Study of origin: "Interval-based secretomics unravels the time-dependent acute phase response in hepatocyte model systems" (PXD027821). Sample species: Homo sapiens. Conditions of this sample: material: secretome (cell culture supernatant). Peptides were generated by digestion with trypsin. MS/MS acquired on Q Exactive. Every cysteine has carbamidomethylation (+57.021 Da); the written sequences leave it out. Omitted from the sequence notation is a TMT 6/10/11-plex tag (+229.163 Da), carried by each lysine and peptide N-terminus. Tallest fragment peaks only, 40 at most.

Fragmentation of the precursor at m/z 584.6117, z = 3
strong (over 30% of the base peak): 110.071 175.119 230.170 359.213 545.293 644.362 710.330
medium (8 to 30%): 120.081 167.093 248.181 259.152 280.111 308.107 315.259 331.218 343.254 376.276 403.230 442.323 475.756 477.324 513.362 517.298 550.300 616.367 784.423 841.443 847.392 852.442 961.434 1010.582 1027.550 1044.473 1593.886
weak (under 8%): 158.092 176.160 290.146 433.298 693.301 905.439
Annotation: Imm-H = 110.07 | intact tag = 230.17 | b2 = 545.29 | y5 = 710.33 | y1 = 175.12 | b1 = 359.21 | b3 = 644.36 | b6-CH4SO = 841.44 | y4 = 550.30 | a3 = 616.37 | Imm-F = 120.08 | y6 = 847.39 | y8 = 961.43 | y9-CH4SO = 1044.47 | a1 = 331.22 | a2 = 517.30 | b5-CH4SO = 784.42 | internal CF-CO = 280.11 | internal CF = 308.11 | y3 = 403.23 | y5-NH3 = 693.30 | b6 = 905.44 | y2 = 290.15 | y1-NH3 = 158.09
Putative peptide: EWVM[Oxidation]GGHCFLDR, probability 99%
Molecular formula: C74[13C]4H115N20[15N]O21S2; Monoisotopic mass: 1750.8122 Da; Mass error: +0.6 ppm; Explained intensity: 77%; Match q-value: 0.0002; Protein: Myotubularin-related protein 12 (MTMR12, Q9C0I1); Location: 426-437; Organism: Homo sapiens; Observed mass: 1750.813 Da; Residues whose order the peaks leave open: none